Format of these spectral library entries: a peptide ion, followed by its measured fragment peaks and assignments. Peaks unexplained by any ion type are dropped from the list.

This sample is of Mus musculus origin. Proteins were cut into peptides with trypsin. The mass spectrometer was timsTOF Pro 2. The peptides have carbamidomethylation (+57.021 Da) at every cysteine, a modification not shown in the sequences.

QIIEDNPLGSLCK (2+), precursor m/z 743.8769
214.154	17	a(2)
230.078	12	internal-DN
242.148	18	b(2)
307.141	33	y(2)
337.217	14	b(3)-H2O
338.204	17	b(3)-NH3
355.231	18	b(3)
358.158	13	internal-IED
420.223	19	y(3)
507.261	14	y(4)
564.280	90	y(5)
581.289	22	b(5)-H2O
695.339	13	b(6)-H2O
696.311	12	b(6)-NH3
734.873	60	precursor-H2O++
735.374	62	precursor-NH3++
774.413	96	y(7)
888.462	25	y(8)
1003.487	60	y(9)
1132.530	82	y(10)
1245.615	100	y(11)
Assignment confidence: near certain, 99%

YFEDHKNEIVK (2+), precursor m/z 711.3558
283.142	92	a(2)
311.136	31	b(2)
523.718	36	b(8)-NH3++
532.228	43	b(8)++
588.770	30	b(9)++
589.267	32	b(9)++ isotope
602.346	100	y(5)
629.822	50	y(10)++
638.303	62	b(10)++
692.263	54	b(5)
702.846	87	precursor-NH3++
730.439	31	y(6)
982.527	47	y(8)
1176.520	33	b(9)
1275.598	52	b(10)
Assignment confidence: near certain, 99%

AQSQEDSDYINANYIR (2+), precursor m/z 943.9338
287.132	24	b(3)
451.261	100	y(3)
544.233	24	b(5)
565.308	35	y(4)
636.344	78	y(5)
750.385	61	y(6)
861.320	64	b(8)
863.469	56	y(7)
935.410	36	precursor-NH3++
935.917	53	precursor-NH3++ isotope
1024.382	33	b(9)
Assignment confidence: near certain, 99%

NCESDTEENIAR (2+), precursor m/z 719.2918
246.153	13	y(2)
258.052	12	b(2)-NH3
404.123	14	b(3)
473.277	15	y(4)
602.322	33	y(5)
653.260	17	y(11)-H2O++
713.361	10	y(6)-H2O
731.367	18	y(6)
832.406	17	y(7)
947.444	37	y(8)
1034.472	100	y(9)
1145.497	20	y(10)-H2O
1163.512	59	y(10)
Assignment confidence: near certain, 99%

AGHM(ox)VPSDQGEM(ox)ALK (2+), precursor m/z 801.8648
266.126	8	b(3)
349.158	20	b(4)-CH4SO
413.158	65	b(4)
448.225	17	b(5)-CH4SO
512.226	100	b(5)
609.278	13	b(6)
664.326	8	y(6)
705.839	39	y(13)-CH4SO++
737.838	10	y(13)++
769.865	33	precursor-CH4SO++
770.370	38	precursor-CH4SO++ isotope
792.388	13	y(7)
793.343	9	precursor-NH3++
1091.499	77	y(10)
1337.610	10	y(12)
Assignment confidence: near certain, 99%